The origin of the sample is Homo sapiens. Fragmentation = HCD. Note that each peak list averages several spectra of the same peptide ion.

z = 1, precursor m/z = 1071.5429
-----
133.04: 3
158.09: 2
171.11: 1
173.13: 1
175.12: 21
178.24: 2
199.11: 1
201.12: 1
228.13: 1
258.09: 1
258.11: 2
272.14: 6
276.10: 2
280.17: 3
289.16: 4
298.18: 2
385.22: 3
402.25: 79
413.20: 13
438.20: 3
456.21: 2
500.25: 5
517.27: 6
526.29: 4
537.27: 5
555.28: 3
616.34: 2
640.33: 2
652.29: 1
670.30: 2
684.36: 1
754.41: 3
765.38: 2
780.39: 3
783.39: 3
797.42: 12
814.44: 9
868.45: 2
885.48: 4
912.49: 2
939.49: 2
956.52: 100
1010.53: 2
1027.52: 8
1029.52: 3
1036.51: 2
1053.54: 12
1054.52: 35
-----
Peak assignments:
* 175.12 = y(1)
* 289.16 = y(2)
* 402.25 = y(3)
* 517.27 = y(4)
* 616.34 = y(5)
* 814.44 = y(7)
* 885.48 = y(8)
* 956.52 = y(9)
* 258.11 = b(3)
* 456.21 = b(5)
* 555.28 = b(6)
* 670.30 = b(7)
* 783.39 = b(8)
* 797.42 = y(7)-NH3
* 868.45 = y(8)-NH3
* 939.49 = y(9)-NH3
* 438.20 = b(5)-H2O
* 537.27 = b(6)-H2O
* 652.29 = b(7)-H2O
* 765.38 = b(8)-H2O
* 1053.54 = precursor-H2O
* 1054.52 = precursor-NH3
* 171.11 = int. PT-CO
* 173.13 = int. TV-CO
* 199.11 = int. PT
* 201.12 = int. TV
* 228.13 = int. LN
* 280.17 = int. PTV-H2O
* 298.18 = int. PTV
* 413.20 = int. PTVD
* 526.29 = int. PTVDL
* 640.33 = int. PTVDLN
Likeliest peptide: DAAPTVDLNR, probability 99%
Mods: none; Monoisotopic mass: 1070.5356 Da; Bonds covered: 8 of 9; Organism: Homo sapiens; Order taken from the database: P4-T5